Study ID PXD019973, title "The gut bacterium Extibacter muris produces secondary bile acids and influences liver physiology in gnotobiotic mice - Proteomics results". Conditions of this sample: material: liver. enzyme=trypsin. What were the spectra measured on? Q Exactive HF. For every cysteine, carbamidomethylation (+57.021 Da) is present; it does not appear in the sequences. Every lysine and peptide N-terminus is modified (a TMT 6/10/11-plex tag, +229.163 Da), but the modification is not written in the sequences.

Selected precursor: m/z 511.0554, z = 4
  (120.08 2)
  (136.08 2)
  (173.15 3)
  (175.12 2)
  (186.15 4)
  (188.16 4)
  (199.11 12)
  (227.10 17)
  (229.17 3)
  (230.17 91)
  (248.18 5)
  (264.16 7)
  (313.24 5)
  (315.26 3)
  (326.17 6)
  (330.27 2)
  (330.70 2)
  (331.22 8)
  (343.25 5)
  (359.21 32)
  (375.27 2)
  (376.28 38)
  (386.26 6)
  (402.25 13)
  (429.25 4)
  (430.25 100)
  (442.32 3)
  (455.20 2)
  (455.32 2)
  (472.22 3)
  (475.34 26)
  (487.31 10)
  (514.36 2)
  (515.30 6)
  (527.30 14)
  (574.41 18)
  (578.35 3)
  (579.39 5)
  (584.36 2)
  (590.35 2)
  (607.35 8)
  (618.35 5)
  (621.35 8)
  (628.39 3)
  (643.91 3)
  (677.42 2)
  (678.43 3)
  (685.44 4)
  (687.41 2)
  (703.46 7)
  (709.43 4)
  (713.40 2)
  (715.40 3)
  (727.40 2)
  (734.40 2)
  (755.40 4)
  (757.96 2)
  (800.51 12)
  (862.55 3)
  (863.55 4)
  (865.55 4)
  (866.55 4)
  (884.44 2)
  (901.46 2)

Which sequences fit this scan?
1. EAPPMEKPEVVK [secure]

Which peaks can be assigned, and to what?
199.11 internal PE-CO; 227.10 internal PE; 230.17 cleaved tag; 326.17 internal PEV; 331.22 a1; 359.21 b1; 376.28 y1; 402.25 a2; 430.25 b2; 455.20 internal PPME; 455.32 internal KP; 475.34 y2; 487.31 internal EK; 527.30 b3; 574.41 y3; 579.39 y6^2; 584.36 internal EKP; 618.35 internal MEK; 621.35 b7^2; 643.91 y7^2; 685.44 y4-H2O; 703.46 y4; 709.43 y8^2; 713.40 internal EKPE; 715.40 internal PMEK; 727.40 a5; 734.40 b9^2; 755.40 b5; 757.96 y9^2; 800.51 y5; 884.44 b6

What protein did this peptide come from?
Small ribosomal subunit protein uS19 (Rps15, P62843), residues 66 to 77.

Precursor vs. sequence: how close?
Calculation gives m/z 511.0547, hence an error of +1.3 ppm.

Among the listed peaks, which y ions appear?
y1, y2, y3, y4, y5, y6, y7, y8 and y9.

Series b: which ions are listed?
b1, b2, b3, b5, b6, b7 and b9.